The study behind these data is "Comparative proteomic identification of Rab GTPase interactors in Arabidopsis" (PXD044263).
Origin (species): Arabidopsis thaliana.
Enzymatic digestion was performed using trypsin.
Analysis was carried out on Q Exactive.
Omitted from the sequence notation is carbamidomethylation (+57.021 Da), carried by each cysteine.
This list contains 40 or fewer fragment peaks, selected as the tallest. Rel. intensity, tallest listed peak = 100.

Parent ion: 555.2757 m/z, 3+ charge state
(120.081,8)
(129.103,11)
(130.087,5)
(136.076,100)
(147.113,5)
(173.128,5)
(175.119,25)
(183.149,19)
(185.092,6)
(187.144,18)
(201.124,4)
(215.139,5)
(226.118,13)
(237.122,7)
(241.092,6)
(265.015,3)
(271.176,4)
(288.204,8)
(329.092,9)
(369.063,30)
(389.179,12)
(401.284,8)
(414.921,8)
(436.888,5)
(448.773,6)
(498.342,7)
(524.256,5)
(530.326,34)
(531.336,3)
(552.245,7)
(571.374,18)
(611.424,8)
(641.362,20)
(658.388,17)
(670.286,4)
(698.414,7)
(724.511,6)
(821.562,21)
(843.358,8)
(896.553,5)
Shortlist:
* YPQYYAGYQELLR, 99%
Formula: C79H110N18O22
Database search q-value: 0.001
Order not fixed by the main ion series: Y1-Q3, Y5-G7
Labelled peaks: 136.076 [Y immonium] | 175.119 [y1+] | 226.118 [internal PQ] | 271.176 [y2-NH3+] | 288.204 [y2+] | 389.179 [b3+] | 401.284 [y3+] | 530.326 [y4+] | 552.245 [b4+] | 641.362 [y5-NH3+] | 658.388 [y5+] | 843.358 [b7+]